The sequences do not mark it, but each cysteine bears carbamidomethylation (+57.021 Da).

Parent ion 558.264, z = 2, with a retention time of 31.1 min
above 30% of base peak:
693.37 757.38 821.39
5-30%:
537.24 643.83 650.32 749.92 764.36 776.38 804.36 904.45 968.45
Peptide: FFGNLM(ox)DAGK (prob. 0.99)
Modifications: oxidation on M6
Elemental formula: C50H74N12O15S
Intensity explained: 77%
Bonds covered: 5 of 9
Order taken from the database: M6-K10
Marked peaks:
* 537.24 = y5
* 650.32 = y6
* 764.36 = y7
* 821.39 = y8
* 968.45 = y9
* 757.38 = y8-CH4SO
* 804.36 = y8-NH3
* 904.45 = y9-CH4SO

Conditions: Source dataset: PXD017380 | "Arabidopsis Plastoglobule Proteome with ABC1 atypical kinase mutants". This one is from Arabidopsis thaliana. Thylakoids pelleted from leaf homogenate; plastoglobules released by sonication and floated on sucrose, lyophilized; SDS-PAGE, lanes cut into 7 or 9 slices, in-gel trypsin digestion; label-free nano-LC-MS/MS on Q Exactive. Recorded for this sample: strain: Col-0; time: 2.5 weeks growth; medium: soil, 16 hour photoperiod. Protease for the digest: trypsin. Acquired on Q Exactive.